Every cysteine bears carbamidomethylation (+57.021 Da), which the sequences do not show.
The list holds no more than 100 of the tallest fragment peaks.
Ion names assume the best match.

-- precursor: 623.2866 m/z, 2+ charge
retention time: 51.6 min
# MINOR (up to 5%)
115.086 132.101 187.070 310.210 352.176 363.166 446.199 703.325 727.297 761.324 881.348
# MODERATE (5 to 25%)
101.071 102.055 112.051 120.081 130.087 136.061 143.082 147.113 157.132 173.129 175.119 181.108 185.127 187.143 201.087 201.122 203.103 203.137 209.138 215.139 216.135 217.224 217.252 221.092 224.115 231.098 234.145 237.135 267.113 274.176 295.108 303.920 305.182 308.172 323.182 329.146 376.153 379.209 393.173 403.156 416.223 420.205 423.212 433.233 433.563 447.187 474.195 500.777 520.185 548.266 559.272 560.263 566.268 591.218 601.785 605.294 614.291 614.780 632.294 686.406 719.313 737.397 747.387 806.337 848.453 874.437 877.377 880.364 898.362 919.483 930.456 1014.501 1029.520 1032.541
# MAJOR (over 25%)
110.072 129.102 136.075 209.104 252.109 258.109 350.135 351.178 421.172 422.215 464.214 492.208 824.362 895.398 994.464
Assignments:
147.113,y1
234.145,y2
305.182,y3
420.205,y4
824.362,y7
895.398,y8
994.464,y9
566.268,y10(2+)
252.109,b2
351.178,b3
422.215,b4
129.102,y1-H2O
130.087,y1-NH3
216.135,y2-H2O
224.115,a2
323.182,a3
614.780,parent-NH3(2+)
308.172,int HVA
421.172,int FDAS
520.185,int PCFD
110.072,immonium H
120.081,immonium F
ID: [+43.0058]-AHVAPCFDASK
Assignment confidence: high, 90%
Mods: carbamylation on the N-terminus; Molecular formula: C53H80N16O17S; Calculated monoisotopic mass: 1244.5608 Da; Protein: Filamin-A (Flna, Q8BTM8); Species: Mus musculus; Order not shown by the fragments: P5-F7

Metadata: The sample is from Mus musculus. Enzyme used for proteolysis: trypsin. Note that the data were acquired on Q Exactive HF-X with HCD fragmentation.